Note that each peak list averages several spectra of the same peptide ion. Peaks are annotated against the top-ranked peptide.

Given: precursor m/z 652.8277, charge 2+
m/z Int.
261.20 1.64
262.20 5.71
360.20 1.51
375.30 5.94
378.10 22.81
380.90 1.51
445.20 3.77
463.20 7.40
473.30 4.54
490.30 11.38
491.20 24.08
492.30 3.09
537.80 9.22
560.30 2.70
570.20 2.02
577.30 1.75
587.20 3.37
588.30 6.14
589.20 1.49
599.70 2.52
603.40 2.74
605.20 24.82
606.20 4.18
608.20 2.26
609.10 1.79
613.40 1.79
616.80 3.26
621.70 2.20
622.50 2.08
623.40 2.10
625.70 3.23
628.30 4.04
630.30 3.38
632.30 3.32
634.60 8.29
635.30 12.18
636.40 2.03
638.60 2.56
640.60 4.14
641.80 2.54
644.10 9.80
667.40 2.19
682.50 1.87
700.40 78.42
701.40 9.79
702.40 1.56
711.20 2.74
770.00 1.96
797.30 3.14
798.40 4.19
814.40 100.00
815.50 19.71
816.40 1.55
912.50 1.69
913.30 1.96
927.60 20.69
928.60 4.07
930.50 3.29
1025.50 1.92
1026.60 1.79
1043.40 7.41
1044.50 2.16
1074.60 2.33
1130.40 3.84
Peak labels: 262.20 y(2), 375.30 y(3), 490.30 y(4), 603.40 y(5), 700.40 y(6), 814.40 y(7), 927.60 y(8), 1074.60 y(9), 537.80 y(9)++, 378.10 b(3), 491.20 b(4), 605.20 b(5), 930.50 b(8), 1043.40 b(9), 1130.40 b(10), 587.20 b(5)-H2O, 588.30 b(5)-NH3, 798.40 b(7)-NH3, 463.20 a(4), 644.10 precursor-H2O++, 492.30 b(4) isotope, 589.20 b(5)-NH3 isotope, 606.20 b(5) isotope, 701.40 y(6) isotope, 928.60 y(8) isotope, 1044.50 b(9) isotope
Top hit: DDFINPIDLSR (99%)
Calculated mass: 1303.6408 Da; Explained intensity: 75%; Stretches of unproven order: none

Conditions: The sample material stems from Schizosaccharomyces pombe. Ion dissociation was performed by CID. Fragments were measured at unit resolution, so match them within 0.5 m/z.